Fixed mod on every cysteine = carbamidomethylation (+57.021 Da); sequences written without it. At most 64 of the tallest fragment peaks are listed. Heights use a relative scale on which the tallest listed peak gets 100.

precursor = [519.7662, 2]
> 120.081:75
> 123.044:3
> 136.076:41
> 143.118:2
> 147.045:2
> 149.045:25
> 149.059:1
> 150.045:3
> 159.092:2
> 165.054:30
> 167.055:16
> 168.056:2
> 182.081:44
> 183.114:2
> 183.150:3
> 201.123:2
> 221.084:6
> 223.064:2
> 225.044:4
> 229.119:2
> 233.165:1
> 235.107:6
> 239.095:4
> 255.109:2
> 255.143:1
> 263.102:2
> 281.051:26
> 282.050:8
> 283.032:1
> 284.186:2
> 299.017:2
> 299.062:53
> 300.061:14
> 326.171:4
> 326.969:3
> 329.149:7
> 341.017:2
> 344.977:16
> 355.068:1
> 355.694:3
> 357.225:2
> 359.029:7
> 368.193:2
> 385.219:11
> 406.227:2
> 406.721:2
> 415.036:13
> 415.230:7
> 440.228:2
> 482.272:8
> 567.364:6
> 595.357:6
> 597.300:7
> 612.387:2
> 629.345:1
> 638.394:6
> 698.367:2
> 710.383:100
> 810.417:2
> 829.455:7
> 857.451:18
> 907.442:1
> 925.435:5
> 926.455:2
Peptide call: LDRPLDFY (prob. 0.99)
PTMs: none
Elemental formula: C49H71N11O14
Precursor mass error: -0.3 ppm
Share of listed intensity explained: 55%
Source protein: Cadherin-related family member 5 (CDHR5, Q9HBB8)
Protein positions: 187-194
Organism: Homo sapiens
Cleavage: one end was not made by the enzyme
Residues the ladder does not order: none
Fragment ions: F immonium 120.081; Y immonium 136.076; y1 182.081; a2 201.123; b2 229.119; internal DF-CO 235.107; internal DF 263.102; internal PLD 326.171; y2 329.149; b6²⁺ 355.694; a3 357.225; b3-NH3 368.193; b3 385.219; b4 482.272; a5 567.364; b5 595.357; b6 710.383; y6 810.417; a7 829.455; b7 857.451; y7 925.435

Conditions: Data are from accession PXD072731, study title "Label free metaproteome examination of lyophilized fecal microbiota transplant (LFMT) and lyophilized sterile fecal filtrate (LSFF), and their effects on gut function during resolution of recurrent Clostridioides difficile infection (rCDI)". The sample comes from Homo sapiens. Protein digestion was performed with trypsin. The instrument in this experiment was Orbitrap Exploris 480; ions were fragmented by HCD.